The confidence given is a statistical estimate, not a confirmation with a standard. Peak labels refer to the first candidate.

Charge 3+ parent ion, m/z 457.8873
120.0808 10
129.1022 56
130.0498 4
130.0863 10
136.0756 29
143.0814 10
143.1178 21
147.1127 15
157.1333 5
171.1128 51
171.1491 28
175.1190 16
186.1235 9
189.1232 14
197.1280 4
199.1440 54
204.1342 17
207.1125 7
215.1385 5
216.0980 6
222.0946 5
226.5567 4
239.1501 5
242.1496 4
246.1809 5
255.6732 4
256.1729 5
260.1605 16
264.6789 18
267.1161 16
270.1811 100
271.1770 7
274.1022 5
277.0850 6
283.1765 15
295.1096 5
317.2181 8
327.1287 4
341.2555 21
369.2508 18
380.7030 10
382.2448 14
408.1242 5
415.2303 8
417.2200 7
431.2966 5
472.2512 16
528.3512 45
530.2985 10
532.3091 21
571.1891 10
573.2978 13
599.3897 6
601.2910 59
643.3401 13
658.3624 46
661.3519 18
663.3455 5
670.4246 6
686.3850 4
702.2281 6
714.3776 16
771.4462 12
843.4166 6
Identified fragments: y1-18 = 129.1022, y1-17 = 130.0863, imm Y = 136.0756, y1 = 147.1127, y2 = 246.1809, y5(2+) = 264.6789, a2 = 267.1161, b2 = 295.1096, y4 = 431.2966, y5 = 528.3512, b4 = 571.1891, y6 = 599.3897, y7 = 670.4246, b5 = 702.2281
Peptide call: MYM[+15.9949]EMAAPGKVK
Confidence: 75%
Alternative assignments: MYMEM[+15.9949]AAPGKVK, 20%; M[+15.9949]YMEMAAPGKVK, 5%
Measured neutral mass: 1370.640 Da

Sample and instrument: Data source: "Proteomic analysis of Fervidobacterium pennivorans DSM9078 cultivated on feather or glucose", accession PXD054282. Biological source: Fervidobacterium pennivorans DSM 9078. Sample conditions: strain: DSM 9078; genome: CP003260. Enzyme used for proteolysis: trypsin. Mass spectrometer: Orbitrap Exploris 480.